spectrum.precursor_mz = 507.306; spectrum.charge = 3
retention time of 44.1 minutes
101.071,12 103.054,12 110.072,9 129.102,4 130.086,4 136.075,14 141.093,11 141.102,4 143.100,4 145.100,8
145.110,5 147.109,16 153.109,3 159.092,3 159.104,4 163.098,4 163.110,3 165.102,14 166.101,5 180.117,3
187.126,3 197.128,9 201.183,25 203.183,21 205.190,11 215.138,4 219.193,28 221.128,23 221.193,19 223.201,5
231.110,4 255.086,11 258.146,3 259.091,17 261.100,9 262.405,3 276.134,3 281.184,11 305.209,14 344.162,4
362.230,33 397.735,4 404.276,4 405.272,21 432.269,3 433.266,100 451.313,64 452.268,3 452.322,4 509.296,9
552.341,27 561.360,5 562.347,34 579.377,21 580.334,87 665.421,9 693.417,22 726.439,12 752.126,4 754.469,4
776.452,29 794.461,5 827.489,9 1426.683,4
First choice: (itraq8)-GAFLTFQK(itraq8) [secure]
Modified residues: an iTRAQ 8-plex tag on the N-terminus and an iTRAQ 8-plex tag on K8
Formula: C58[13C]14H114N16[15N]2O17
Calculated monoisotopic mass: 1518.9020 Da
Intensity explained: 59%
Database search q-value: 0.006
Observed mass: 1518.896 Da
Peak identities:
Q immonium	101.071
internal-LT-H2O	197.128
internal-LT	215.138
internal-FQ	276.134
tag ion	305.209
b1	362.230
a2	405.272
b2	433.266
y1	451.313
a3	552.341
y2-H2O	561.360
y2-NH3	562.347
y2	579.377
b3	580.334
a4	665.421
b4	693.417
y3	726.439
b5-H2O	776.452
b5	794.461
y4	827.489

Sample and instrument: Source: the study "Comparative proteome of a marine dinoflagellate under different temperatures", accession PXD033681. The sample was sourced from Prorocentrum donghaiense. Conditions of this sample: material: cells; medium: K medium in filtered seawater (30 psu); itraq mix: 19, 22, 25 and 28 °C, two biological replicates each. The digest was prepared with trypsin. Fragmentation by HCD; spectra measured on Q Exactive.